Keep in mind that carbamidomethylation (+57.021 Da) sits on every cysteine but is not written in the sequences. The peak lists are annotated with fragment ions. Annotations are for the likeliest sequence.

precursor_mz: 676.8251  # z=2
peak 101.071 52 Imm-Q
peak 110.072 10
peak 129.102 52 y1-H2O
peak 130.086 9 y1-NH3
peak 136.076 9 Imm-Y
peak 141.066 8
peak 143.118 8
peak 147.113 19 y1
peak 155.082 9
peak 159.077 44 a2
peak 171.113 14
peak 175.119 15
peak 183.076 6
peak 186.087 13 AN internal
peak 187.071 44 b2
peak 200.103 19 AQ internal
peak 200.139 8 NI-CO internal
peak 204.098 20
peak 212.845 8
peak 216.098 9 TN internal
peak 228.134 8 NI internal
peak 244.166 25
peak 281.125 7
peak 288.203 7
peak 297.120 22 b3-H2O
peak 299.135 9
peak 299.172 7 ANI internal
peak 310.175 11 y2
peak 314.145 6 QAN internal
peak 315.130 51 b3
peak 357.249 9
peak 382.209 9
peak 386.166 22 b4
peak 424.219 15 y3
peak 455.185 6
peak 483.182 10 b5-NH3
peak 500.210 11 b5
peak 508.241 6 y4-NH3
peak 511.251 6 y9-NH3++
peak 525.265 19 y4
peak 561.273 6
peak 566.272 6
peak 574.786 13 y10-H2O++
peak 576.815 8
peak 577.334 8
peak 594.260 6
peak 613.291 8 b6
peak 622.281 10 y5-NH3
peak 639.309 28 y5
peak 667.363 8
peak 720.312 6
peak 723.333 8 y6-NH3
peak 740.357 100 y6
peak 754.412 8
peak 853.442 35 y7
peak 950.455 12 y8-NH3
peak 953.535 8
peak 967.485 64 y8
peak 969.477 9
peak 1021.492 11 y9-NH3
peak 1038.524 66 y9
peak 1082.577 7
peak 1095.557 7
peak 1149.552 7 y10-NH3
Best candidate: DAQANITNTNYK [99%]
Modified residues: none; Elemental formula: C56H89N17O22; Precursor error: -0.9 ppm; Bonds covered: 10 of 11; Source protein: Nebulin (Neb, A0A571BF58); Position in protein: 2122-2133; Protein's organism: Mus musculus
Looks chimeric with: VAVEAKNPADLPK (2+, m/z 676.38): b2 171.113, y2 244.166, y3 357.249, y7 754.412, y9 953.535, y10 1082.577

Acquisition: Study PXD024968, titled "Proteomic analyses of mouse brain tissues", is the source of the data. The sample was taken from Mus musculus. Proteolysis: trypsin. Instrument and fragmentation method: Q Exactive HF, HCD.